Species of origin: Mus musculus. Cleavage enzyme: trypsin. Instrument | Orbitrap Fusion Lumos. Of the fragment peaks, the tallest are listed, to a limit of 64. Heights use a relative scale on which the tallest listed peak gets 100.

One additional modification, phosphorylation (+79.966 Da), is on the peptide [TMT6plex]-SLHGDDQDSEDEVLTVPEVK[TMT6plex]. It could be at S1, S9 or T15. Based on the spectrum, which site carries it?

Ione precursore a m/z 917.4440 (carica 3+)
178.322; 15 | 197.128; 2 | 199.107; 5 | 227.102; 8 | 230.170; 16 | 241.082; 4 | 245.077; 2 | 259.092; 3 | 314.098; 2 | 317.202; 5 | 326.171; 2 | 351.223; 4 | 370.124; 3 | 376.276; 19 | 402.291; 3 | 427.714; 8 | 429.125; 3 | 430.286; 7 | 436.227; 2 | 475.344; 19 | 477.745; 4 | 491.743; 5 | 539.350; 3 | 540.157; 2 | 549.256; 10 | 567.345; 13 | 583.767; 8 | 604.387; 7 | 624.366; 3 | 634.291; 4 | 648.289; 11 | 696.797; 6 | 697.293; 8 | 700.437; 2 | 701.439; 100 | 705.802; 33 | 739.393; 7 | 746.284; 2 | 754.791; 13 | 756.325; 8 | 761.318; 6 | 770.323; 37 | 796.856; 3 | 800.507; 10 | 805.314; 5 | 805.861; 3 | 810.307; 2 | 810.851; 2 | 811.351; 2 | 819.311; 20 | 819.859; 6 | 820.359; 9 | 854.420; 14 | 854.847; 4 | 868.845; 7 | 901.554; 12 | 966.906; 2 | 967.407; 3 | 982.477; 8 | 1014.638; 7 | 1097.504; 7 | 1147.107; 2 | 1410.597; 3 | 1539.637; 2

S9 bears the modification, and the peptide is [TMT6plex]-SLHGDDQDS[Phospho]EDEVLTVPEVK[TMT6plex]. S9 fits b11^2 at 754.791, b12^2 at 819.311 and y6 at 901.554; the alternative, T15, fails to. The assignment to S9 agrees with b8^2 at 549.256, b3 at 567.345 and b6 at 854.420, while the assignment to S1 does not.

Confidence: confident, 99%
Peak annotations: 376.276 = y1, 475.344 = y2, 604.387 = y3, 701.439 = y4, 351.223 = y4^2, 800.507 = y5, 901.554 = y6, 1014.638 = y7, 317.202 = b1, 430.286 = b2, 567.345 = b3, 624.366 = b4, 739.393 = b5, 854.420 = b6, 427.714 = b6^2, 982.477 = b7, 491.743 = b7^2, 1097.504 = b8, 549.256 = b8^2, 754.791 = b11^2, 819.311 = b12^2, 868.845 = b13^2, 583.767 = b9-H3PO4^2, 648.289 = b10-H3PO4^2, 1410.597 = b11-H3PO4, 705.802 = b11-H3PO4^2, 746.284 = b11-NH3^2, 1539.637 = b12-H3PO4, 770.323 = b12-H3PO4^2, 810.307 = b12-H2O^2, 819.859 = b13-H3PO4^2, 966.906 = b15-H2O^2, 402.291 = a2, 539.350 = a3, 197.128 = int(VP), 199.107 = int(PE-CO), 227.102 = int(PE), 245.077 = int(ED), 326.171 = int(VPE), 230.170 = whole tag, 820.359 = b13-H3PO4^2 13C, 967.407 = b15-H2O^2 13C